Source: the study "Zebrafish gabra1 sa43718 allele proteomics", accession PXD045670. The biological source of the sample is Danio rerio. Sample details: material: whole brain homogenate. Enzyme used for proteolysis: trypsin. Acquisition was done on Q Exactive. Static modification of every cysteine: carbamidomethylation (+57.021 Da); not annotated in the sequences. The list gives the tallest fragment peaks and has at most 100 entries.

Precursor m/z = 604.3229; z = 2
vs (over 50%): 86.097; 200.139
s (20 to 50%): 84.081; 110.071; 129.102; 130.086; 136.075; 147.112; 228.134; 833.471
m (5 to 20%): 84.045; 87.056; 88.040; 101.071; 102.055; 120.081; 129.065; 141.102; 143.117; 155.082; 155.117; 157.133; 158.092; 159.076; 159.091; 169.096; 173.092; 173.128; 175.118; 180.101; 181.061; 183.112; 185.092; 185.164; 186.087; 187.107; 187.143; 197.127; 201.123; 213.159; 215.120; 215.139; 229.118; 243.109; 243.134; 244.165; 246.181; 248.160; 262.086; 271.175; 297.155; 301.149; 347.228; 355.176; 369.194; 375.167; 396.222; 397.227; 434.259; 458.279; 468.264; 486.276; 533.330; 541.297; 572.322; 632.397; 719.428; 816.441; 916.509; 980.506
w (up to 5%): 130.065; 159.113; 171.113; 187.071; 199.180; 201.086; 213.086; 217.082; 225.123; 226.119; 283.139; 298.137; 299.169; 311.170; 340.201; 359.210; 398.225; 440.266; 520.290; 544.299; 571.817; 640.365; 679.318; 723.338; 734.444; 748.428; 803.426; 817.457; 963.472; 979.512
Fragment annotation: 147.112 = y1; 246.181 = y2; 347.228 = y3; 434.259 = y4; 533.330 = y5; 632.397 = y6; 719.428 = y7; 833.471 = y8; 980.506 = y9; 228.134 = b2; 375.167 = b3; 129.102 = y1-H2O; 130.086 = y1-NH3; 816.441 = y8-NH3; 916.509 = y9-CH4SO; 963.472 = y9-NH3; 311.170 = b3-CH4SO; 87.056 = a1; 200.139 = a2; 572.322 = precursor-CH4SO^2; 283.139 = int. NSV-H2O; 301.149 = int. NSV; 84.081 = imm(K-NH3); 86.097 = imm(L/I)
Candidates:
  NLM[+15.9949]NSVVSTVK (prob. 0.99)
Calculated monoisotopic mass: 1206.6278 Da; Mass error: +2.8 ppm; Share of listed intensity explained: 46%; Cleavages seen: 9 of 10; Species: Danio rerio; Residues the ladder does not order: N1-L2
Probably mixed in: AGNYYVPAEPK (2+), giving 129.065 = b2; 243.109 = b3; 244.165 = y2; 541.297 = y5; 640.365 = y6; 803.426 = y7